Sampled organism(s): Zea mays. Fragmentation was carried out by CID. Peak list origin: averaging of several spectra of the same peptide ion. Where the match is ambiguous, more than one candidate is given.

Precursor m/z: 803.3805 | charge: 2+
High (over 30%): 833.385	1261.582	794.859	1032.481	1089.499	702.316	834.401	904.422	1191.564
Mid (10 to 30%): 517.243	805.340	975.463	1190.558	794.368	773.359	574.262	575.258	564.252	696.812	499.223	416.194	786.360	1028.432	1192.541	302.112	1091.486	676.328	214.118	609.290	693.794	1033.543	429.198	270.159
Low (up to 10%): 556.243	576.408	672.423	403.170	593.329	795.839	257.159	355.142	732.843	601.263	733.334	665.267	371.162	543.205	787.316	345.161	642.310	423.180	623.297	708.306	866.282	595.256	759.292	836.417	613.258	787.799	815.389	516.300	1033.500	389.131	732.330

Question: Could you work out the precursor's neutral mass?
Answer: The value is 1604.746 Da, the product of (m/z − 1.00728) and 2.

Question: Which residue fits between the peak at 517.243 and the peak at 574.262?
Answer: Difference 57.019, in line with glycine (G) (residue mass 57.021).

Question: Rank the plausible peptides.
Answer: AAAMATGGAAPTASDAGSK
Certainty: very high, 99%

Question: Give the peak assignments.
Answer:
214.118  b3
345.161  b4
416.194  b5
499.223  b6-H2O
517.243  b6
556.243  b7-H2O
564.252  y6
574.262  b7
613.258  b8-H2O
696.812  y16++
702.316  b9
732.330  y17++
732.843  y17++ M+1
733.334  y17++ M+2
773.359  b10
794.368  precursor-H2O++
794.859  precursor-NH3++
815.389  y9-H2O
833.385  y9
834.401  y9 M+1
904.422  y10
975.463  y11
1032.481  y12
1033.500  y12 M+1
1089.499  y13
1190.558  y14
1191.564  y14 M+1
1261.582  y15

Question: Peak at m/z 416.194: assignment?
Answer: You are looking at b5 at m/z 416.194, which corresponds to the first 5 residues (AAAMA), charge 1+.

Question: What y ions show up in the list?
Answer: y6, y9, y10, y11, y12, y13, y14, y15, y16 and y17.